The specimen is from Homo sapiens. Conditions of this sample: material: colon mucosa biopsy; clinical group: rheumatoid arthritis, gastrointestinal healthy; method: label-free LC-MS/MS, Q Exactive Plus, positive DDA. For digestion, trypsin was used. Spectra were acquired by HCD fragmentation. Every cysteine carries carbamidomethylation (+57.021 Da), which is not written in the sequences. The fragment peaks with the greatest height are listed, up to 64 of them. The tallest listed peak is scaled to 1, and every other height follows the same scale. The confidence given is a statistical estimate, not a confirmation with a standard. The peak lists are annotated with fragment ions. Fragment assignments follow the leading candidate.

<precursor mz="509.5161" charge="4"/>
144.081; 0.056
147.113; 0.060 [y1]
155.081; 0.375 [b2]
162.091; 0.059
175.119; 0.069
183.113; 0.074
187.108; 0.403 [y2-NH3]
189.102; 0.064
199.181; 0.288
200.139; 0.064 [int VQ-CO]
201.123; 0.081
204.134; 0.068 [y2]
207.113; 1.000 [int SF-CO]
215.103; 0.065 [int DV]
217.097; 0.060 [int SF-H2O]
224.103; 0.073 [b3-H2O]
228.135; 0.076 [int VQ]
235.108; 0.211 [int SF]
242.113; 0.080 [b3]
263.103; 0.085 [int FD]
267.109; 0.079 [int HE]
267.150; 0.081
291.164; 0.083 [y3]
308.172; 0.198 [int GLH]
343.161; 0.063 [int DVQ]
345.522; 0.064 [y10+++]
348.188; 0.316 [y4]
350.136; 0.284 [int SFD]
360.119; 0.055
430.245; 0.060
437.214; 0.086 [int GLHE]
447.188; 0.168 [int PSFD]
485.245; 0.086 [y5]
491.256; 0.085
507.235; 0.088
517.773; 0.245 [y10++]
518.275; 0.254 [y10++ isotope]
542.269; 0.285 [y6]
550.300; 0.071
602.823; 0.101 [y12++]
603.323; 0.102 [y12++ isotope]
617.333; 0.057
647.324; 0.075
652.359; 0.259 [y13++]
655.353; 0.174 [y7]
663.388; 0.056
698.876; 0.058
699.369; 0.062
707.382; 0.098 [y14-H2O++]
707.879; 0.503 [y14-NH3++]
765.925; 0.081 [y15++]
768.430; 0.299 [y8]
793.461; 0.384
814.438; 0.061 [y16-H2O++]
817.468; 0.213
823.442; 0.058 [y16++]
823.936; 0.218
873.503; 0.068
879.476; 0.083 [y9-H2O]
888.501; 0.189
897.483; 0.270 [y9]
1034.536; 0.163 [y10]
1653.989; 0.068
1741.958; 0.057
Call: GPSFDVQVGLHELLGHGSGK as its M+1 isotope
Conf.: 90%
Mods: none
Protein: Dipeptidyl peptidase 3 (DPP3, Q9NY33)
Measured neutral mass: 2034.035 Da (M+1 peak)